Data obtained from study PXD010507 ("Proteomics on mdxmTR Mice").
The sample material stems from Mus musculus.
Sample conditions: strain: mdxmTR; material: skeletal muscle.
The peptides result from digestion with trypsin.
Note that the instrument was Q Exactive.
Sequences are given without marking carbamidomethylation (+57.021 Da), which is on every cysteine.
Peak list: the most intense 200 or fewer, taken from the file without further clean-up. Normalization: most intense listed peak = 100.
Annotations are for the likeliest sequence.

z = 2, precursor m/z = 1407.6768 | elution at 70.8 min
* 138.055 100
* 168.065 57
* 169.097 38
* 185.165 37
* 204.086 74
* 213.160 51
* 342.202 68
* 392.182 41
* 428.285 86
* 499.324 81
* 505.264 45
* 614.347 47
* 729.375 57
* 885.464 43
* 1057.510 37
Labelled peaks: y4 = 428.285, y5 = 499.324, y6 = 614.347, y7 = 729.375, y9 = 885.464, y11 = 1057.510, b2 = 213.160, b3 = 342.202, b4 = 505.264, a2 = 185.165, int(AP) = 169.097, int(VEY) = 392.182
Top hit: IVEYLQSYDEITAMTGDGVN[Deamidated]DAPALK
ID confidence: probable, 90%
Close rivals: nothing close
Modifications: deamidation on N20
Formula: C123H192N28O45S
Calculated monoisotopic mass: 2813.3317 Da
Mass error: +2.6 ppm
Matched intensity: 73%
Backbone bonds with an ion: 9 of 25
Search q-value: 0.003
Order not shown by the fragments: I1-V2, L5-T15, G16-D17, G18-V19, P23-K26